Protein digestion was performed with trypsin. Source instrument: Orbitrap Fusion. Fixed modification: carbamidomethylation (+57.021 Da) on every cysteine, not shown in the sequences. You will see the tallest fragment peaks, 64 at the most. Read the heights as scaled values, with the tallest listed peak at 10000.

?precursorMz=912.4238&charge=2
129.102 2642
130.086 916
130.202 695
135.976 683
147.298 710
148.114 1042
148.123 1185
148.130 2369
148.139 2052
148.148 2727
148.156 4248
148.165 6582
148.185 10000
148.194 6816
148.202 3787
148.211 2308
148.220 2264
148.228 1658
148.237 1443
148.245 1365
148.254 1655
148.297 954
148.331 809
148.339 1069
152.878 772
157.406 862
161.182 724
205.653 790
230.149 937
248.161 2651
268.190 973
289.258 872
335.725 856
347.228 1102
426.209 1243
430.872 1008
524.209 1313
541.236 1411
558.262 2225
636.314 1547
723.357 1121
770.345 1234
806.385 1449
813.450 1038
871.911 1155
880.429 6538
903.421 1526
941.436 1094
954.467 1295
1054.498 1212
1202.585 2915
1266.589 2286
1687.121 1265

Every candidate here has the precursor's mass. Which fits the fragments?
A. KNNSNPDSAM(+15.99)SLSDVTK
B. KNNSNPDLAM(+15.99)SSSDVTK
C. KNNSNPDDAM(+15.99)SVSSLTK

Best fit: B
b and y ions matched in the spectrum: 6 for A, 10 for B and 5 for C.

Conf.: high, 99%
Annotation:
precursor-CH4SO 2+ 880.43
y12-CH4SO 1202.59
y2 248.16
y1-H2O 129.10
y12 1266.59
b5 558.26
y6 636.31
precursor-H2O 2+ 903.42
y8-CH4SO 806.39
b5-NH3 541.24
b9 954.47
b4-H2O 426.21
b7 770.35
y10 1054.50
y7 723.36
y3 347.23
y9 941.44
y2-H2O 230.15
y1-NH3 130.09